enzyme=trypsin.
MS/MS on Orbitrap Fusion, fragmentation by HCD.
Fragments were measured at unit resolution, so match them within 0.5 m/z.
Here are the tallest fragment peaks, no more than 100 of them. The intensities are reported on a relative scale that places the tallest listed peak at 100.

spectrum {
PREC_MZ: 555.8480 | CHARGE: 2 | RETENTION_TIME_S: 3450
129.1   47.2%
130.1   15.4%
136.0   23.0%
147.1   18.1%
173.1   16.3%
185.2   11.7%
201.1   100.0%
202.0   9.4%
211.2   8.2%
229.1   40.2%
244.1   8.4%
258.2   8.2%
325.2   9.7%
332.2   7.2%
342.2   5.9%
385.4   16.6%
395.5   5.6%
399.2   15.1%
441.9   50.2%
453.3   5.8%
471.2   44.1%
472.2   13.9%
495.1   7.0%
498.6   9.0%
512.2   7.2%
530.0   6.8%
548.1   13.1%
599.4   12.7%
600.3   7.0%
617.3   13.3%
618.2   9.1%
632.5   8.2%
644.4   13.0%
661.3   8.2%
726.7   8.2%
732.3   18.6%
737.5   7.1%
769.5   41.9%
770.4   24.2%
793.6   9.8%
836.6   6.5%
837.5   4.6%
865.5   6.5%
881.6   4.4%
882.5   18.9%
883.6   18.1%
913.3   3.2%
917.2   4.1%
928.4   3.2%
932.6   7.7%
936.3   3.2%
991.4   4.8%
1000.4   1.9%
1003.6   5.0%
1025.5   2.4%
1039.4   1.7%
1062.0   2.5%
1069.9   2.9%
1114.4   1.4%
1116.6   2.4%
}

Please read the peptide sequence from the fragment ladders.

Neutral precursor mass: 1109.681 Da, from m/z 555.8480 at charge 2+.

Reading from the C-terminal end, the y series starts at water plus a proton (19.018):
y1 147.1: +128.1 = K/Q
y? 471.2: +324.1 = a gap, not read here
y? 599.4: +128.2 = K/Q
y? 769.5: +170.1 = a gap, perhaps A + V, or G + L/I
y? 882.5: +113.0 = L/I
Spacing between the final y ion and MH+: 228.2 = a gap, perhaps D + L/I, or E + V, or M + P, or N + N

Beginning at a proton (1.007), read the b ions from the N-terminus:
b2 229.1: +228.1 = a gap, perhaps D + L/I, or E + V, or M + P, or N + N
b3 342.2: +113.1 = L/I
b4 399.2: +57.0 = G
b5 512.2: +113.0 = L/I
b7 737.5: +225.3 = a gap, perhaps K/Q + P
b8 836.6: +99.1 = V
Last b ion to MH+ minus water: 256.1 = possibly K/Q + K/Q

Between the cleavages of b 737.5 and y 471.2, by the precursor mass: 97.0 = P
Between the cleavages of b 836.6 and y 147.1, by the precursor mass: 128.0 = K/Q

Partial sequence: [gap 228.1]LGL(K/Q)PV(K/Q)(K/Q). L is written for L/I.

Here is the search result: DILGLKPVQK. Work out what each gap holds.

228.1 = DI (calculated 228.111)
Its calculated mass is 1109.681 Da, and the precursor gives 1109.681.

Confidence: 0.99
Fragment matches: y1-H2O 129.1; y1 147.1; a2 201.1; b2-H2O 211.2; b2 229.1; y2-NH3 258.2; b3 342.2; y7^2+ 385.4; b4 399.2; y8^2+ 441.9; y4-H2O 453.3; y4 471.2; y4 isotope 472.2; y9^2+ 498.6; b5 512.2; y5 599.4; b7 737.5; y7 769.5; y7 isotope 770.4; b8 836.6; y8-NH3 865.5; y8 882.5